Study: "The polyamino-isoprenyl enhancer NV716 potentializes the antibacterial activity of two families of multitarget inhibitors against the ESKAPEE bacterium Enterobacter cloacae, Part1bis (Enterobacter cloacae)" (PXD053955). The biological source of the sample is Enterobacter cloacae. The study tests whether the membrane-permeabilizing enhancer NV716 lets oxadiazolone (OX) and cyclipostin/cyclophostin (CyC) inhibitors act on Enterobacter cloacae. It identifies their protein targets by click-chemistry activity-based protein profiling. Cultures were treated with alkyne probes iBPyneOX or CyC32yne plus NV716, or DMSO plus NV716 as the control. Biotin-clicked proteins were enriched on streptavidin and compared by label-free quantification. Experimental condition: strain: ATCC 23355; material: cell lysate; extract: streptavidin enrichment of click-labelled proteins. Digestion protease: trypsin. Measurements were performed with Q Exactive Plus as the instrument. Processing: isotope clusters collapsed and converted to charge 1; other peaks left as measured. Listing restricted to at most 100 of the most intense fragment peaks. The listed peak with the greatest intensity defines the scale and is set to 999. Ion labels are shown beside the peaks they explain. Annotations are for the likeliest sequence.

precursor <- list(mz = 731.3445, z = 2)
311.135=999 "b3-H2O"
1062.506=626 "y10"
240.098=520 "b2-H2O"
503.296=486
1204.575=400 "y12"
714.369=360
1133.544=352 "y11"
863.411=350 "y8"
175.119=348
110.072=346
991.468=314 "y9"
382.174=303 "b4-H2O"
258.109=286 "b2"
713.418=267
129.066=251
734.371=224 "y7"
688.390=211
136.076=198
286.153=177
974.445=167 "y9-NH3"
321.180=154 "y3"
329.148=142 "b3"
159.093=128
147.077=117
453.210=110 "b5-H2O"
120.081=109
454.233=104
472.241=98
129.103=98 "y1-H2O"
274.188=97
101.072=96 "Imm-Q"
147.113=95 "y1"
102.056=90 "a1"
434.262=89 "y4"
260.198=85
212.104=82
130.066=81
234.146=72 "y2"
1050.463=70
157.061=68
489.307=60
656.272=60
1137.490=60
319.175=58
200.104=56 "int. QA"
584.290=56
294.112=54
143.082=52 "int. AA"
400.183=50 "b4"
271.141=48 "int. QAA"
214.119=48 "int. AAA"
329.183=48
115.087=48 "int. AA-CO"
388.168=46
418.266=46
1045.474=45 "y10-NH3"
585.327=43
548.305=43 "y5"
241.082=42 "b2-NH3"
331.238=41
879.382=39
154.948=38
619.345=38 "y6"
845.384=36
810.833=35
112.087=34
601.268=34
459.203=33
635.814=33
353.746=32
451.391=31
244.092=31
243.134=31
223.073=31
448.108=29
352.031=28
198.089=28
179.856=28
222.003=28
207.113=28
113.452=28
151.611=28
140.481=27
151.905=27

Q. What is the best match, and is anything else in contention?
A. EQAAAQES[Formyl]ANLSSK - fairly confident, 90%

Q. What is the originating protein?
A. Alanine--tRNA ligase (alaS, A0A7H8UDQ4), residues 751 to 764; number of other genes with the same peptide: 1.

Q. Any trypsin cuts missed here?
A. Zero missed sites.

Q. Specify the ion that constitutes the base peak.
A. m/z: 311.135 | Ion: b3-H2O | Description: the first 3 residues (EQA), charge 1+ after loss of water

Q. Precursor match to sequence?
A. m/z (calc) = 731.3444; error = +0.1 ppm.